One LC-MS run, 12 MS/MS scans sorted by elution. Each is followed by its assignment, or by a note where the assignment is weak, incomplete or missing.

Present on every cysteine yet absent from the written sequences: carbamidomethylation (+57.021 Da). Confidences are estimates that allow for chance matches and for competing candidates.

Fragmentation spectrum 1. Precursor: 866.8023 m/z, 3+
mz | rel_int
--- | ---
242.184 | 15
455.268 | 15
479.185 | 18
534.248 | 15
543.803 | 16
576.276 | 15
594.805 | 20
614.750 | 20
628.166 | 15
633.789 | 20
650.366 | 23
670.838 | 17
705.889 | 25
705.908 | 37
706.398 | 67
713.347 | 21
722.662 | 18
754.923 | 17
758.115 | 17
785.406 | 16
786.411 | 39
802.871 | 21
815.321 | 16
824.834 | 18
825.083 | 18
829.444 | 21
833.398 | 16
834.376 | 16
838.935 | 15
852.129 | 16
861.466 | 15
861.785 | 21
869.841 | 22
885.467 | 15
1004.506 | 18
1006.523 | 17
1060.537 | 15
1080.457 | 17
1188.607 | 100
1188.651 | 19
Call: unidentified

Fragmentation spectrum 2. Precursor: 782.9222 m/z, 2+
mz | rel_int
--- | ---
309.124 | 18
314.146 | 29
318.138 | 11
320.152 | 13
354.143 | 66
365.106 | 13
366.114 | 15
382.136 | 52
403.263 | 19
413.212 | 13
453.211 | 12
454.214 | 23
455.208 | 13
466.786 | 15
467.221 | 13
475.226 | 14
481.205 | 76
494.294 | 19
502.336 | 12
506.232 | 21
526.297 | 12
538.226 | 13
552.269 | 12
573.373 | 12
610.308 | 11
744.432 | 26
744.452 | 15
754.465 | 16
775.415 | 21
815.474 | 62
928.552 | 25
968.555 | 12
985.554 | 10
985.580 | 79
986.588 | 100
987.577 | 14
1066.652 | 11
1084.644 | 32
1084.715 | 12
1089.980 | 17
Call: W[Dioxidation]YVVGLAGNAVQKK, probability 90%
Precursor mass error: -7.1 ppm | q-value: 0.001
Identified fragments:
ion	m/z
y3	403.263
y4	502.336
y5	573.373
y7	744.432
y8	815.474
y9	928.552
y10	985.580
y11	1084.644
b2	382.136
b3	481.205
y10-NH3	968.555
a2	354.143
a3	453.211
int(AGNA)	314.146
int(NAVQ)	413.212

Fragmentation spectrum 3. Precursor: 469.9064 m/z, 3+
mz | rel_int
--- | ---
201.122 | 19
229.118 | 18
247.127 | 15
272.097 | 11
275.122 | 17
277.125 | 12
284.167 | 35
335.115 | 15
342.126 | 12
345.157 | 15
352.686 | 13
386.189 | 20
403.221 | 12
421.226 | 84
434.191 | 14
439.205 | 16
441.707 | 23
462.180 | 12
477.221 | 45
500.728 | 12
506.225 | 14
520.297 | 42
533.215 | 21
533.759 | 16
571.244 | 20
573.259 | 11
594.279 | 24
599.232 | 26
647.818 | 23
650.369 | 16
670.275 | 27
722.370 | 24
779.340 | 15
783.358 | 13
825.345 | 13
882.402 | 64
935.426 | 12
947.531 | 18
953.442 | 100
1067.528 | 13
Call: ILDIACW[Oxidation]VHHK, probability 90%
Precursor mass error: -11.0 ppm | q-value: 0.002
Identified fragments:
ion	m/z
y2	284.167
y3	421.226
y4	520.297
y5	722.370
y6	882.402
y6 2+	441.707
y7	953.442
y7 2+	477.221
y8 2+	533.759
y10 2+	647.818
y3-H2O	403.221
int(LD-CO)	201.122
int(LD)	229.118
int(HH-CO)	247.127
int(HH)	275.122
int(IAC)	345.157
int(W[Oxidation]VH)	439.205
int(CW[Oxidation]V)	462.180
int(ACW[Oxidation]V)	533.215
int(CW[Oxidation]VH)	599.232

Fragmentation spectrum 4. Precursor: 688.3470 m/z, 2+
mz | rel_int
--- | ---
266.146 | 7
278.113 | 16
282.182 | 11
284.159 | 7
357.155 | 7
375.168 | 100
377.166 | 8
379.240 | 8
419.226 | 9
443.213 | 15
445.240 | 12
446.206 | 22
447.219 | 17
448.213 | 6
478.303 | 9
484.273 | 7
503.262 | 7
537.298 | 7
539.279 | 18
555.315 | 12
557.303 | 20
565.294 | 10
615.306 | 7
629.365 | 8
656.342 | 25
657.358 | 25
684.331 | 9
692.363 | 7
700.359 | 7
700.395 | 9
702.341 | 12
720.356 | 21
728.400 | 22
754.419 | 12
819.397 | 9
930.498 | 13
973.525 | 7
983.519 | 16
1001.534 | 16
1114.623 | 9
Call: TTAPSVYPLAPVC, probability 85%
Precursor mass error: -4.3 ppm | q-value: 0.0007 | Specificity: one end was not made by the enzyme
Identified fragments:
ion	m/z
y2	278.113
y3	375.168
y4	446.206
y6	656.342
y7	819.397
b6	557.303
b7	720.356
b9	930.498
b10	1001.534
y3-H2O	357.155
b6-H2O	539.279
b7-H2O	702.341
b10-H2O	983.519
a7	692.363
int(PLA)	282.182
int(PSV)	284.159
int(YPLA)	445.240
int(PSVY)	447.219
int(PLAPV)	478.303
int(PSVYPL)	657.358

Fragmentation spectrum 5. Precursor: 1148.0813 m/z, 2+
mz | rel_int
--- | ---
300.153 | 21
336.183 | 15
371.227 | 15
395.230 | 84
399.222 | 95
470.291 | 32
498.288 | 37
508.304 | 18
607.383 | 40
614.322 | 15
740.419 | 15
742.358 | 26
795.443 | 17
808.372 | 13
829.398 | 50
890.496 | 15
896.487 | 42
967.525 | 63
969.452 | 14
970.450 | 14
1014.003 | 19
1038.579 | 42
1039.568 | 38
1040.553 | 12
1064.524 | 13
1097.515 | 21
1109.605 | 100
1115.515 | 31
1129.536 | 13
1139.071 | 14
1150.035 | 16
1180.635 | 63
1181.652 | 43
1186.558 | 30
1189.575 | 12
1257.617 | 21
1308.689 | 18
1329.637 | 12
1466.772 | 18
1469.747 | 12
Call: unidentified

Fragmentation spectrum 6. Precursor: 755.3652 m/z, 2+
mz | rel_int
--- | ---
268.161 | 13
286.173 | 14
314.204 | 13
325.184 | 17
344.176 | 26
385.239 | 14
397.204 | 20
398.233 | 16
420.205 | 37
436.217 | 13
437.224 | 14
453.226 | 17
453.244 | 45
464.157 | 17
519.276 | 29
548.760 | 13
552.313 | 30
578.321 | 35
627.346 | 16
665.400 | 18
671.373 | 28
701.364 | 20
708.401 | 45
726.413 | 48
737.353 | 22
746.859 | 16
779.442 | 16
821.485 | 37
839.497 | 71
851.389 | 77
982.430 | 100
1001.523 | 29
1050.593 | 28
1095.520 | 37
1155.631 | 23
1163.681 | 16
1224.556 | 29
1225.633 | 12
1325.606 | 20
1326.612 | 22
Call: ALTELMNW[Dioxidation]VSEGK, probability 90%
Precursor mass error: -1.5 ppm | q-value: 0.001
Identified fragments:
ion	m/z
y4	420.205
y5	519.276
y6	737.353
y7	851.389
y8	982.430
y9	1095.520
y10	1224.556
y11	1325.606
b3	286.173
b3-H2O	268.161
b4-H2O	397.204
prec-NH3 2+	746.859
int(MNW[Dioxidation])	464.157
y11 M+1	1326.612

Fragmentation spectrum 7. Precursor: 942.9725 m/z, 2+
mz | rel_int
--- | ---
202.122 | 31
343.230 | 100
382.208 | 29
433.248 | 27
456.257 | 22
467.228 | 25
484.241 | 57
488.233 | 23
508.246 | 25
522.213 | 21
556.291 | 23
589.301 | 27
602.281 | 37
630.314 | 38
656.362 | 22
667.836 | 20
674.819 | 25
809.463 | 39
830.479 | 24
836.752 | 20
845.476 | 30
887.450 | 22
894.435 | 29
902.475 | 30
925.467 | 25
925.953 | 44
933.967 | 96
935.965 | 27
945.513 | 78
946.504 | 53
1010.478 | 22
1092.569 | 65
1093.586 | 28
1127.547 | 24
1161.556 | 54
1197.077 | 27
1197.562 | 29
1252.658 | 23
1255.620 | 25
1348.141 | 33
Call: QGTLTEYFN[Deamidated]GLM[Oxidation]GLPVK, probability 75%
Identified fragments:
ion	m/z
y3	343.230
y8	830.479
y9	945.513
y10	1092.569
y11	1255.620
b6	630.314
b4-H2O	382.208
b5-NH3	484.241
prec-H2O 2+	933.967

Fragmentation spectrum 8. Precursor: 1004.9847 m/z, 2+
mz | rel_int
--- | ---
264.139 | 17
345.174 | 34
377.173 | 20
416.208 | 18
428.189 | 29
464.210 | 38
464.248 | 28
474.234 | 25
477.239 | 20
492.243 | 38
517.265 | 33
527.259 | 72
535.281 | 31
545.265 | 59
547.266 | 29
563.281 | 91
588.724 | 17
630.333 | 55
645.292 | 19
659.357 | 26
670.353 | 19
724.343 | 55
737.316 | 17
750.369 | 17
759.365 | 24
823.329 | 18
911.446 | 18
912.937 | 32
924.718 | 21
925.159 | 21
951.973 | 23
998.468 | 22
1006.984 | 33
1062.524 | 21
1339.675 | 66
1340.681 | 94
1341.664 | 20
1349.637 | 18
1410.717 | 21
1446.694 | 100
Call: SVSAFAPICNP[Oxidation]VLCSWGK, probability 30%
Identified fragments:
ion	m/z
y4	477.239
y6	750.369
y11	1349.637
y12	1446.694
y13 2+	759.365
b4	345.174
b5	492.243
b6	563.281
b5-H2O	474.234
b6-H2O	545.265
a5	464.248

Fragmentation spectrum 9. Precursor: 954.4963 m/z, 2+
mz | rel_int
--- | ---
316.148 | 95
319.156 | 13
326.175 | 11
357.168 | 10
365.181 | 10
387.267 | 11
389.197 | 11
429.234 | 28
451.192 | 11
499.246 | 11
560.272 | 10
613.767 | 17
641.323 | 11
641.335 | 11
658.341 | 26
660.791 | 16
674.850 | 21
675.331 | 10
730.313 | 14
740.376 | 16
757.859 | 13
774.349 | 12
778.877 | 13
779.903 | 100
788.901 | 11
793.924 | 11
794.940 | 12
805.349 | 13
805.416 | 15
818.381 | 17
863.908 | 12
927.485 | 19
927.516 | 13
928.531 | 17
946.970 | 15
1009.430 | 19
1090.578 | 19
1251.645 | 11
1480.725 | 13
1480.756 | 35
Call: SLDIPYEYLRPSLVEN, probability 65%
Identified fragments:
ion	m/z
y6	658.341
y8	927.516
y9	1090.578
y12 2+	740.376
b3	316.148
b4	429.234
b7	818.381
y6-NH3	641.323

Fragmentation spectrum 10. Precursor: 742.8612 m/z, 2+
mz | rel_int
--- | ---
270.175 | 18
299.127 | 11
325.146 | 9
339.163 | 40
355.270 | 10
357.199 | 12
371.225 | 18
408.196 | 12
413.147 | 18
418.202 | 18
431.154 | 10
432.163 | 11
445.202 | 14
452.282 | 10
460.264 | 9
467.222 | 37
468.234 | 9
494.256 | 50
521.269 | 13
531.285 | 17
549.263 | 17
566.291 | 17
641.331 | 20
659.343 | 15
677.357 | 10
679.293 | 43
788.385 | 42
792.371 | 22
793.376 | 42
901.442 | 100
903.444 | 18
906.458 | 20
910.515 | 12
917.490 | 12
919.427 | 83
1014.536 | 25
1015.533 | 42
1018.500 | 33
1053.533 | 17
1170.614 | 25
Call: [Glu->pyro-Glu]-ELNQVMEQLGDAR, probability 75%
Identified fragments:
ion	m/z
y4	418.202
y5	531.285
y6	659.343
y7	788.385
y8	919.427
y9	1018.500
b3	339.163
b4	467.222
b5	566.291
y6-H2O	641.331
b5-NH3	549.263

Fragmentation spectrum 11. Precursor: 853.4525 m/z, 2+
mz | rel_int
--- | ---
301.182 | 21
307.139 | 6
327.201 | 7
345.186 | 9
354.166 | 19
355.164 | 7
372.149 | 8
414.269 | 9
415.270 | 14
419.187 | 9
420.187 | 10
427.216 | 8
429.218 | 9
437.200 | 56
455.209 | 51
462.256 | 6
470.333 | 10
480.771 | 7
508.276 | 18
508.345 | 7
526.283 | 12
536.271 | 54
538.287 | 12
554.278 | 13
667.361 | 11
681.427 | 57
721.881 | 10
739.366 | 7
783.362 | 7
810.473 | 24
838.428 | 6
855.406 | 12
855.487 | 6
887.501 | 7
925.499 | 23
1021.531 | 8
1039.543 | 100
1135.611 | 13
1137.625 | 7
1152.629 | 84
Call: [Glu->pyro-Glu]-ELETVLNDEPGLLGPK, probability 75%
Identified fragments:
ion	m/z
y3	301.182
y4	414.269
y7	681.427
y8	810.473
y9	925.499
y10	1039.543
y11	1152.629
b3	354.166
b4	455.209
b5	554.278
b6	667.361
y10-H2O	1021.531
y11-NH3	1135.611
b4-H2O	437.200
b5-H2O	536.271
a4	427.216
a5	526.283
int(VLN)	327.201

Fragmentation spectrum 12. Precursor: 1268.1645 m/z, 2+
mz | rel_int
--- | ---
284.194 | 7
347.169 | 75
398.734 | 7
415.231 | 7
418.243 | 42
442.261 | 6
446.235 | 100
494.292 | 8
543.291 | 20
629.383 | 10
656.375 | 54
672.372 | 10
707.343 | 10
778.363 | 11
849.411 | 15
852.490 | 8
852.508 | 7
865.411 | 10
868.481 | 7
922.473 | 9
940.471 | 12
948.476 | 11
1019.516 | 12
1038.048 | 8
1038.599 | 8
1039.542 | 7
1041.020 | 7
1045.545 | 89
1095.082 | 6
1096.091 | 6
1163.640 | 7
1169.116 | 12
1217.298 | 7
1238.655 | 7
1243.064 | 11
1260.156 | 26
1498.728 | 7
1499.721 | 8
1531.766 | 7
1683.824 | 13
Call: unknown

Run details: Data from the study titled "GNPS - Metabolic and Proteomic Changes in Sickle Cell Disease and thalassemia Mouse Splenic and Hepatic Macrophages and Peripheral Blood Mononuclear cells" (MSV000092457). Source species: Mus musculus. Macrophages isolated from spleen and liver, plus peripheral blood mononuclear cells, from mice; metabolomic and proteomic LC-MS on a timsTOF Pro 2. Sample conditions: material: spleen macrophages; health: beta-thalassemia; genotype: Hbbth3/+ (heterozygous beta1/beta2 globin deletion). Proteins were proteolysed with trypsin. Acquired on timsTOF Pro 2.